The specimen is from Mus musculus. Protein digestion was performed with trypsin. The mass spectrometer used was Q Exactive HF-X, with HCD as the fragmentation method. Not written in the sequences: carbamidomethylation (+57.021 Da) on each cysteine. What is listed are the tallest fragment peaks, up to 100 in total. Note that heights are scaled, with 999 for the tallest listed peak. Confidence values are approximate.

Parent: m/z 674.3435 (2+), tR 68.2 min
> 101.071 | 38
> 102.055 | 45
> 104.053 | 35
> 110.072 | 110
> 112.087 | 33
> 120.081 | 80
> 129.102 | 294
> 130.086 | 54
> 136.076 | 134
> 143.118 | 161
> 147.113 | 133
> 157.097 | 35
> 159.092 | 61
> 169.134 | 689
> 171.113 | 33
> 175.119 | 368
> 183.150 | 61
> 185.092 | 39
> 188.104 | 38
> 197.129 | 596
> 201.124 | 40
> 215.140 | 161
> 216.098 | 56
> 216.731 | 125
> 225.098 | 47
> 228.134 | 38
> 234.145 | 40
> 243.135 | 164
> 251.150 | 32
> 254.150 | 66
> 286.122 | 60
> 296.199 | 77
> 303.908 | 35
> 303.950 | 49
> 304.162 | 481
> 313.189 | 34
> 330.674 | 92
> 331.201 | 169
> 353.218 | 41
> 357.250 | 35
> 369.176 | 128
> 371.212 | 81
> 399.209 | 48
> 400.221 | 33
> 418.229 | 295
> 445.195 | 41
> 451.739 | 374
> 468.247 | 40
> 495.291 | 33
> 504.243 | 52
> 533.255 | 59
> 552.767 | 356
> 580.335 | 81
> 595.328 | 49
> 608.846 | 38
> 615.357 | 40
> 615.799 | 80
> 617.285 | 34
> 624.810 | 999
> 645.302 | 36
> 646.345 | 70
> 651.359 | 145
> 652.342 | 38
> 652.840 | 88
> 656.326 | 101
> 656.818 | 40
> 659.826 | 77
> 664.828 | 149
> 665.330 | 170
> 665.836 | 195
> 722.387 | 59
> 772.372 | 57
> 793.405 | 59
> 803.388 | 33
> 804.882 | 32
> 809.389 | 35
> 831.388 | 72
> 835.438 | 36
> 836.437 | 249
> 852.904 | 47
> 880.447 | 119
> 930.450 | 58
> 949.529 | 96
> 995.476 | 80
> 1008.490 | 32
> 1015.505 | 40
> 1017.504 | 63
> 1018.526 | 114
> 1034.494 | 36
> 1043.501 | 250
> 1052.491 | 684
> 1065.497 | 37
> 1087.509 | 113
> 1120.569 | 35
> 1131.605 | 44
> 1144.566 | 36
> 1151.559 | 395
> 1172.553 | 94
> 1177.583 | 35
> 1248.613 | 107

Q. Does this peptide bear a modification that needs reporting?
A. No modifications to list.

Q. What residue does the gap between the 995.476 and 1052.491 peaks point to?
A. The difference is 57.015, which corresponds to glycine (G), residue mass 57.021.

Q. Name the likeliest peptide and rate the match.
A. {"VPVGDSFLDSPSK": "99%"}

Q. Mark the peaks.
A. y1 (147.113) | y2 (234.145) | y3 (331.201) | y4 (418.229) | y5 (533.255) | y6 (646.345) | y7 (793.405) | y8 (880.447) | y9 (995.476) | y10 (1052.491) | y11 (1151.559) | y12 (1248.613) | y12^2 (624.810) | b2 (197.129) | b3 (296.199) | b4 (353.218) | b5 (468.247) | b9 (930.450) | b10 (1017.504) | y1-18 (129.102) | y1-17 (130.086) | y3-18 (313.189) | y4-18 (400.221) | y10-18 (1034.494) | y12-18^2 (615.799) | a2 (169.134) | precursor-18^2 (665.330) | precursor-17^2 (665.836) | VG internal (157.097) | SP internal (185.092) | PVG internal (254.150) | PVGD internal (369.176) | Imm-F (120.081)
Further peaks fit a co-eluting peptide: MGPLINAPHLER, 2+, precursor 674.37. Ions: y1 (175.119) | b3 (286.122) | y2 (304.162) | b4 (399.209) | y5 (651.359) | y7 (836.437) | y8 (949.529)